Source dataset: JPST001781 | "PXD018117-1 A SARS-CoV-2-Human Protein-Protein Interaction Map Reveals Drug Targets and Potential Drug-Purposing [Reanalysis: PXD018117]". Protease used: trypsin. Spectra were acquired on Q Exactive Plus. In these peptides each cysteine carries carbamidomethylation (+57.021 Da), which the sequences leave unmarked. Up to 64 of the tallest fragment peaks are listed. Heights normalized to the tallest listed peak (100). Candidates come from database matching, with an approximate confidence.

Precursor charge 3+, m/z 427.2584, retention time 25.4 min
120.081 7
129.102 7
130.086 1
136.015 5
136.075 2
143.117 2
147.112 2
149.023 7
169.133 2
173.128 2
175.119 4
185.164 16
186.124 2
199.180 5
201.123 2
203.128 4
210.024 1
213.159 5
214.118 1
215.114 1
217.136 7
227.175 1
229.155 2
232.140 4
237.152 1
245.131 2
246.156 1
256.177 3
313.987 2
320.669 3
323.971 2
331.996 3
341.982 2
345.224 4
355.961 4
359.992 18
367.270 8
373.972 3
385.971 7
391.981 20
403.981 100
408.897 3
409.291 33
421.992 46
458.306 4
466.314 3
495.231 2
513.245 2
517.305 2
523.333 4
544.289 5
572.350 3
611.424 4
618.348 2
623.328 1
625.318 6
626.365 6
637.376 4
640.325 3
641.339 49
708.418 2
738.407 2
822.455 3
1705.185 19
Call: RVPLGNANLIGR, probability 0.90
Modified residues: none
Calculated monoisotopic mass: 1278.7521 Da
Error: +1.0 ppm
Share of listed intensity explained: 11%
Bonds covered: 9 of 11
Precursor neutral mass: 1278.753 Da
Stretches of unproven order: R1-V2, P3-L4
Ions assigned: {"120.081": "b2-NH3^2", "175.119": "y1", "215.114": "y2-NH3", "232.140": "y2", "256.177": "b2", "345.224": "y3", "458.306": "y4", "466.314": "b4", "523.333": "b5", "572.350": "y5", "626.365": "y6-NH3", "637.376": "b6", "708.418": "b7", "822.455": "b8"}